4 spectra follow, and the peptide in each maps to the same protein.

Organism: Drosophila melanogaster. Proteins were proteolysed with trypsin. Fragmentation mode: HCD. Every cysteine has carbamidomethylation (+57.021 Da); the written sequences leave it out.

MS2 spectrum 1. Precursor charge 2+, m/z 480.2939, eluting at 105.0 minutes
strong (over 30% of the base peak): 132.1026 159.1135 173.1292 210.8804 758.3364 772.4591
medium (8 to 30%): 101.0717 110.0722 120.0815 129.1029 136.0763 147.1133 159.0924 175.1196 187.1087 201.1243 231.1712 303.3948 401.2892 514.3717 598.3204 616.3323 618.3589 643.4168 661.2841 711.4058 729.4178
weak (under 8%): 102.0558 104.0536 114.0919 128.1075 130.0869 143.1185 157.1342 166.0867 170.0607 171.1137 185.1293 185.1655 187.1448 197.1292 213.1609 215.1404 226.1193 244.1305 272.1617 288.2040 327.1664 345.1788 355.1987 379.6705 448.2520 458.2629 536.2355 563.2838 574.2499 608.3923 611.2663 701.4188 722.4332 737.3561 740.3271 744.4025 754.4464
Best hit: DKTISAIVL
Reliability: very high, 99%
Fragment annotation: 114.0919 y1-H2O, 132.1026 y1, 213.1609 y2-H2O, 226.1193 b2-H2O, 231.1712 y2, 244.1305 b2, 327.1664 b3-H2O, 345.1788 b3, 458.2629 b4, 598.3204 b6-H2O, 616.3323 b6, 701.4188 a7, 711.4058 b7-H2O, 729.4178 b7

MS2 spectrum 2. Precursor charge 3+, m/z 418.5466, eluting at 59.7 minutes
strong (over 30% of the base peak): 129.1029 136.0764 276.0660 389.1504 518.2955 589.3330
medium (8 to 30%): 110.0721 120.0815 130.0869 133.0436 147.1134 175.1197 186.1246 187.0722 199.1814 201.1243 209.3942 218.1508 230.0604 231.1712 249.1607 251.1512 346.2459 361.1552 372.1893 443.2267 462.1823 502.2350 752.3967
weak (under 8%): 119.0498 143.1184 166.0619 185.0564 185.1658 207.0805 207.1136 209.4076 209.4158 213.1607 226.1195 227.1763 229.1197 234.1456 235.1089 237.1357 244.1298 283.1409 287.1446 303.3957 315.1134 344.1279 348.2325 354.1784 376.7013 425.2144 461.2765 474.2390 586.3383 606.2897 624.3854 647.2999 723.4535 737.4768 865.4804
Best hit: CDIIYAGDKAK
Reliability: very high, 99%
Fragment annotation: 129.1029 y1-H2O, 130.0869 y1-NH3, 133.0436 a1, 136.0764 imm Y, 147.1134 y1, 199.1814 internal-II-CO, 201.1243 y2-NH3, 207.1136 internal-YA-CO, 218.1508 y2, 227.1763 internal-II, 229.1197 internal-DI, 235.1089 internal-YA, 244.1298 internal-DK, 276.0660 b2, 346.2459 y3, 361.1552 a3, 372.1893 internal-AGDK, 376.7013 y7^2, 389.1504 b3, 461.2765 y4, 474.2390 a4, 502.2350 b4, 518.2955 y5, 589.3330 y6, 752.3967 y7, 865.4804 y8

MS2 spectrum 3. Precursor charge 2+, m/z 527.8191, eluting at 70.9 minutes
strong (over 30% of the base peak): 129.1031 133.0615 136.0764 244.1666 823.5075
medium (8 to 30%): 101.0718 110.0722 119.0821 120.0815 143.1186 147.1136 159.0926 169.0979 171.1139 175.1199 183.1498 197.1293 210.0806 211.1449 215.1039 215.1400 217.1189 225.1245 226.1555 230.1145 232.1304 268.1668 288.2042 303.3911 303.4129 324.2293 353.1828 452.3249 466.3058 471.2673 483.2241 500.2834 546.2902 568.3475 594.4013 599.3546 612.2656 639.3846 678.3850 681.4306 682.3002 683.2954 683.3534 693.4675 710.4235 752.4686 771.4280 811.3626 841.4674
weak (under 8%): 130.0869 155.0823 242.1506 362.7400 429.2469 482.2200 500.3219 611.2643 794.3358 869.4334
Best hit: TQKPIIAAVN
Reliability: very high, 99%
Fragment annotation: 101.0718 imm Q, 133.0615 y1, 215.1039 y2-NH3, 230.1145 b2, 232.1304 y2, 242.1506 internal-AAV, 324.2293 internal-PII, 452.3249 internal-KPII, 466.3058 internal-PIIAA, 568.3475 b5, 681.4306 b6, 752.4686 b7, 823.5075 b8

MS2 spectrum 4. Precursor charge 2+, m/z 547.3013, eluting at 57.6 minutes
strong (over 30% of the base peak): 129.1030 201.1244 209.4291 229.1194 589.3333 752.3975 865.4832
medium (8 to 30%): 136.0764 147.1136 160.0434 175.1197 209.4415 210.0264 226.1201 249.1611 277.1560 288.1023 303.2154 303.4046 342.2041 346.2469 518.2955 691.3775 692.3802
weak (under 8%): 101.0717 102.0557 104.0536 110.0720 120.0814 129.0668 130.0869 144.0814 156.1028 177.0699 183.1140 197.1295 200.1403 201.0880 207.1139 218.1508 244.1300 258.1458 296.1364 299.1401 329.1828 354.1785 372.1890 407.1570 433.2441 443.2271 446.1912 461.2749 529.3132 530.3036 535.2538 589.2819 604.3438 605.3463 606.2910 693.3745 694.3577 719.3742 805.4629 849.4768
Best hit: DIIYAGDKAK
Reliability: very high, 99%
Fragment annotation: 101.0717 internal-AG-CO, 129.0668 internal-AG, 129.1030 y1-H2O, 130.0869 y1-NH3, 136.0764 imm Y, 147.1136 y1, 200.1403 y2-H2O, 201.1244 a2, 218.1508 y2, 229.1194 b2, 244.1300 internal-DK, 249.1611 internal-IY-CO, 277.1560 internal-IY, 342.2041 b3, 346.2469 y3, 372.1890 internal-AGDK, 407.1570 internal-YAGD, 433.2441 y8^2, 461.2749 y4, 518.2955 y5, 589.3333 y6, 752.3975 y7, 865.4832 y8

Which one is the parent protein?
Probable enoyl-CoA hydratase, mitochondrial (Echs1, Q7JR58).

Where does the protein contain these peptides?
DKTISAIVL (84-92), TQKPIIAAVN (131-140), CDIIYAGDKAK (154-164), DIIYAGDKAK (155-164).

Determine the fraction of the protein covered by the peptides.
Covered residues: 30/295 (10%).